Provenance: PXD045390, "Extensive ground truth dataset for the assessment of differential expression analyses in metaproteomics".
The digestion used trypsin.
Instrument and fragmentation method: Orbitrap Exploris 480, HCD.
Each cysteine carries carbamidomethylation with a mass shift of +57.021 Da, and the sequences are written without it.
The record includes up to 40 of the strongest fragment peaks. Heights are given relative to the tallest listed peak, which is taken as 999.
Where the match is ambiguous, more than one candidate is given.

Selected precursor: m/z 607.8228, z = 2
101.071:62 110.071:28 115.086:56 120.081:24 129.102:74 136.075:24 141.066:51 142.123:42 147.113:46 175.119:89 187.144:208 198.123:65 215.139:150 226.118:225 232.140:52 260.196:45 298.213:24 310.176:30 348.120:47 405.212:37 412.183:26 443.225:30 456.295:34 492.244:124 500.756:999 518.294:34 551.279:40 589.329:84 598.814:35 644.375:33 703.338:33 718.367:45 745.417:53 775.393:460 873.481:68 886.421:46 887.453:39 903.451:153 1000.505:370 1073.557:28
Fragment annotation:
  175.119 y(1)+
  405.212 y(3)+
  518.294 y(4)+
  589.329 y(5)+
  718.367 y(6)+
  775.393 y(7)+
  903.451 y(8)+
  1000.505 y(9)+
  500.756 y(9)++
  551.279 y(10)++
  215.139 b(2)+
  886.421 y(8)-NH3+
  443.225 y(8)-H2O++
  492.244 y(9)-NH3++
  187.144 a(2)+
  598.814 parent-H2O++
  198.123 int. PQ-CO
  226.118 int. PQ
  412.183 int. PQGE
  101.071 Q immonium
Match: LTPQGEALTER
Match probability: 99%
Elemental formula: C51H87N15O19
Theoretical neutral mass: 1213.6303 Da
Precursor error: +0.6 ppm
Share of listed intensity explained: 80%
Order not fixed by the main ion series: T9-E10
Apparently also in the isolation window: TLQQTSTPALR, charge 2, m/z 608.34; its peaks: y(4)+ 456.295, y(6)+ 644.375, y(7)+ 745.417, y(8)+ 873.481